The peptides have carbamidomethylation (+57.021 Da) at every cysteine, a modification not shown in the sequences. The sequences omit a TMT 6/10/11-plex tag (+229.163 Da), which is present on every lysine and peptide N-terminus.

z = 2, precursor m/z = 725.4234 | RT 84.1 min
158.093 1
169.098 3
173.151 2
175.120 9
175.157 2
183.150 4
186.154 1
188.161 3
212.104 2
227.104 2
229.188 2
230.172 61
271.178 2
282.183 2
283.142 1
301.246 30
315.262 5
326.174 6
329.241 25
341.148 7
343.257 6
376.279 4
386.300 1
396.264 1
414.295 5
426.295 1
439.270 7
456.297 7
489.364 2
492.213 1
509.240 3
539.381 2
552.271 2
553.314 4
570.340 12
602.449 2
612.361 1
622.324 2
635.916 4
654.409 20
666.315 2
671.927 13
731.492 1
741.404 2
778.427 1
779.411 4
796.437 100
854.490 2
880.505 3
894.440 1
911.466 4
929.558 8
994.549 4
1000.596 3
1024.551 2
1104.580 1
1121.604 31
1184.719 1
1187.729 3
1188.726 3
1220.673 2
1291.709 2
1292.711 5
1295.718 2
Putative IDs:
1. VPIDPENPALR (0.99)
Mods: only the fixed ones
Elemental formula: C62[13C]4H109N16[15N]O19
Monoisotopic mass: 1448.8190 Da
Precursor mass error: +9.1 ppm
Taxon: Desulfitobacterium hafniense
Order taken from the database: P5-E6, P8-L10
Fragment assignments: 158.093 = y(1)-NH3; 169.098 = int. PA; 175.120 = y(1); 212.104 = int. NP; 227.104 = int. PE; 230.172 = intact tag; 271.178 = y(2)-NH3; 282.183 = int. PAL; 283.142 = int. NPA; 301.246 = a(1); 326.174 = int. PID; 329.241 = b(1); 341.148 = int. PEN; 426.295 = b(2); 439.270 = y(4)-NH3; 456.297 = y(4); 509.240 = int. PENPA; 539.381 = b(3); 552.271 = int. PIDPE; 553.314 = y(5)-NH3; 570.340 = y(5); 622.324 = int. PENPAL; 654.409 = b(4); 666.315 = int. PIDPEN; 778.427 = y(7)-H2O; 779.411 = y(7)-NH3; 796.437 = y(7); 880.505 = b(6); 894.440 = y(8)-NH3; 911.466 = y(8); 994.549 = b(7); 1024.551 = y(9); 1104.580 = y(10)-NH3; 1121.604 = y(10)

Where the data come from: The sample is from Desulfitobacterium hafniense DCB-2. Recorded for this sample: strain: DCB-2; material: cells; extract: OFF-Gel peptide fraction; fraction: 01. Digestion of the proteins employed trypsin. Recorded with HCD fragmentation (instrument: Orbitrap Fusion Lumos).